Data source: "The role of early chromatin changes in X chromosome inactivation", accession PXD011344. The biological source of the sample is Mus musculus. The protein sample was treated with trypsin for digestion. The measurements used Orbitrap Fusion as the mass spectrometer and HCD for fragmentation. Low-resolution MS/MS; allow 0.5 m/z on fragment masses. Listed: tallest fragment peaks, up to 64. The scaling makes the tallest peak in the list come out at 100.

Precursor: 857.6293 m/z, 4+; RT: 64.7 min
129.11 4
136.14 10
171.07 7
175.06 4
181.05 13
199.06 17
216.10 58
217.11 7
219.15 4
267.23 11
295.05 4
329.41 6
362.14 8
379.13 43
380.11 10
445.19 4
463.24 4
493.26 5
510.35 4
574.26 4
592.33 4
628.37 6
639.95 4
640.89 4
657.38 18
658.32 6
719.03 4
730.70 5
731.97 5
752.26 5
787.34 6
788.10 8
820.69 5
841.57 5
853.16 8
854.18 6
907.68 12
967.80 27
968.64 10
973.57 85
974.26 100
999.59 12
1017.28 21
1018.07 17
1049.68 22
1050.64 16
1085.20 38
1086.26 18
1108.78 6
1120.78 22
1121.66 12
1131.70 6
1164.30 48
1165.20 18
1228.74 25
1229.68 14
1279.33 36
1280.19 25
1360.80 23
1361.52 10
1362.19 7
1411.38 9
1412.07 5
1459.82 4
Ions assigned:
m/z 175.06: y1+ +R
m/z 657.38: y6+
m/z 329.41: y6++
m/z 719.03: y12++
m/z 787.34: y13++ +H
m/z 1049.68: y17++
m/z 1085.20: y18++ +A
m/z 1120.78: y19++ +A
m/z 1164.30: y20++ +S
m/z 1228.74: y21++ +E
m/z 1279.33: y22++ +T
m/z 1360.80: y23++ +Y
m/z 907.68: y23+++
m/z 1411.38: y24++ +T
m/z 1459.82: y25++ +P
m/z 973.57: y25+++
m/z 1017.28: y26+++ +M
m/z 216.10: b2+ +SQ
m/z 379.13: b3+ +Y
m/z 510.35: b4+ +M
m/z 199.06: b2-NH3+
m/z 362.14: b3-NH3+
m/z 493.26: b4-NH3+
m/z 181.05: y3++ or b3-H2O++
m/z 136.14: imm Y
m/z 380.11: b3+ iso1
m/z 658.32: y6+ iso1
Likeliest peptide: SQYMPTYTESAATYMEHERDCYIPTVQGR
Estimated confidence: 0.99
Calculated mass: 3426.4955 Da
Precursor mass error: -2.2 ppm
Explained intensity: 57%
Protein's organism: Mus musculus
Order not shown by the fragments: S1-Q2, T13-E16, E18-I23, P24-G28